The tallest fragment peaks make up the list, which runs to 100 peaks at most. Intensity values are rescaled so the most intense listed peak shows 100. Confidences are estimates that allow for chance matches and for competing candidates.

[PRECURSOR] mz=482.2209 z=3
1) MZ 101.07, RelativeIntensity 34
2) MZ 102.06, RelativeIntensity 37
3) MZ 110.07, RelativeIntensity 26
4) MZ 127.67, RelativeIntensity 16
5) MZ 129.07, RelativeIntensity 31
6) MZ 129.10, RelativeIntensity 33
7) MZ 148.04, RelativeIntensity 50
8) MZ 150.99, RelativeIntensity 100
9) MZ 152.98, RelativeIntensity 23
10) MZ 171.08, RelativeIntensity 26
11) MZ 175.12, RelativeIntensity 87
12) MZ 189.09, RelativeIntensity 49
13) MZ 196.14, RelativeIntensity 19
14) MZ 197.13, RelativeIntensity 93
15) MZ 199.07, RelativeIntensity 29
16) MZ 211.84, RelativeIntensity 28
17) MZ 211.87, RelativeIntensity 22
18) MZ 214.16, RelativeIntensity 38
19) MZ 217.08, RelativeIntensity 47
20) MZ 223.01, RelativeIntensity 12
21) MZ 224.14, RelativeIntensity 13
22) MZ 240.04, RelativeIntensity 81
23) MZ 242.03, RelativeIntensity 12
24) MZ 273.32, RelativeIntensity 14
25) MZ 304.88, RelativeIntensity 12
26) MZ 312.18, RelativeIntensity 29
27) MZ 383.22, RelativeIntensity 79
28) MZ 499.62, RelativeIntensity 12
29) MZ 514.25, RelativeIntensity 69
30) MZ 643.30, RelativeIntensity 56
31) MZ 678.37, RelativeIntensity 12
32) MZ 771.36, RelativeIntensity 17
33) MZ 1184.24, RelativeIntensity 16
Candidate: QLSESEQEMAHR (firm, 99%)
Monoisotopic mass: 1443.6412 Da
Share of listed intensity explained: 40%
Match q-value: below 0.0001
Species: Bacillus subtilis
Residues the ladder does not order: Q1-E6
Fragment matches: y1 175.12, y3 383.22, y4 514.25, y5 643.30, a2 214.16, immonium E 102.06, a1 101.07, y2 312.18, immonium H 110.07, y6 771.36, b2-H2O 224.14

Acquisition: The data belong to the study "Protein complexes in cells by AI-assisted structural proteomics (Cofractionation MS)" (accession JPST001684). The material is from Bacillus subtilis subsp. subtilis str. 168. Recorded for this sample: strain: 168. The digestion used trypsin. Instrument | Q Exactive.